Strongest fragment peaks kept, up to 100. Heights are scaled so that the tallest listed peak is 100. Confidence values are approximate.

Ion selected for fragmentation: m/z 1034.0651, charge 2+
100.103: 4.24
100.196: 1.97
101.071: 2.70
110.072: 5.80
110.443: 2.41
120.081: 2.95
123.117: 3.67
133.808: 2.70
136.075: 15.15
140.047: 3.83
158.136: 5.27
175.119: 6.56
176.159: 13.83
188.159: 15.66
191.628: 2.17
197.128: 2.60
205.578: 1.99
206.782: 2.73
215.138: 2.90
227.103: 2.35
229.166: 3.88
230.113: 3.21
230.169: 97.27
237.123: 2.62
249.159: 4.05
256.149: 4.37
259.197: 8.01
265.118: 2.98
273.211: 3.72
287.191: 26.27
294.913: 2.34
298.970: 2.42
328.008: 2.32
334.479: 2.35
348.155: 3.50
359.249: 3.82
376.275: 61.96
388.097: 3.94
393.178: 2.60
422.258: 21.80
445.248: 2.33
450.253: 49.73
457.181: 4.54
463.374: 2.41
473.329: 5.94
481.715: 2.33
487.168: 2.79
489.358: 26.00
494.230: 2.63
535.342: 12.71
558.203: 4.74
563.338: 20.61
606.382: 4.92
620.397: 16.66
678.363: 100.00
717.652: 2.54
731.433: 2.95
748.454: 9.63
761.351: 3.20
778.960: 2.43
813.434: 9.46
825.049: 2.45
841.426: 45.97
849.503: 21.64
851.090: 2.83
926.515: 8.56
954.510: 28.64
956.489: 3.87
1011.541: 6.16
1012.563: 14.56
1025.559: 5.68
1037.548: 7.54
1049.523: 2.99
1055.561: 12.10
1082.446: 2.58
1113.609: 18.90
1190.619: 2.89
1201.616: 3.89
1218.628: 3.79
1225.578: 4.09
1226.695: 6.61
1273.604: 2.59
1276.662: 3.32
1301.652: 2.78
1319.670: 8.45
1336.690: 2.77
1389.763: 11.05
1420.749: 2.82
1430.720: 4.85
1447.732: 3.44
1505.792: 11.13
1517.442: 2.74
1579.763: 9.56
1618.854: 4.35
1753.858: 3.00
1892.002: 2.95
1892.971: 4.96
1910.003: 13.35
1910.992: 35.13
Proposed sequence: [+229.1629]-GYIDYITYTQMLK[+229.1629], firm, 99%
Elemental formula: C91[13C]8H153N17[15N]2O26S; Monoisotopic mass: 2066.1164 Da; Explained intensity: 71%; Backbone bonds with an ion: 12 of 12; Taxon: Nematostella vectensis; Neutral mass: 2066.116 Da
Peak labels:
- 101.071: imm(Q)
- 136.075: imm(Y)
- 197.128: int IT-18
- 215.138: int IT
- 230.113: int TQ
- 230.169: intact tag
- 237.123: int TY-28
- 259.197: a1
- 265.118: int TY
- 287.191: b1
- 359.249: y1-17
- 376.275: y1
- 393.178: int YTQ
- 422.258: a2
- 450.253: b2
- 489.358: y2
- 535.342: a3
- 563.338: b3
- 620.397: y3
- 678.363: b4
- 731.433: y4-17
- 748.454: y4
- 813.434: a5
- 841.426: b5
- 849.503: y5
- 926.515: a6
- 954.510: b6
- 1012.563: y6
- 1037.548: b7-18
- 1055.561: b7
- 1113.609: y7
- 1190.619: a8
- 1218.628: b8
- 1226.695: y8
- 1301.652: b9-18
- 1319.670: b9
- 1389.763: y9
- 1447.732: b10

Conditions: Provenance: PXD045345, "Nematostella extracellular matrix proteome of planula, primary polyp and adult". organism=Nematostella vectensis. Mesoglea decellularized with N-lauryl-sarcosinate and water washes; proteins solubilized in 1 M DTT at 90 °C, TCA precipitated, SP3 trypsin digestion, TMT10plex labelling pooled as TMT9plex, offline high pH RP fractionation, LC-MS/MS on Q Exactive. Recorded for this sample: material: decellularized mesoglea (extracellular matrix). Proteolytic enzyme: trypsin. The mass spectrometer used for acquisition was Q Exactive.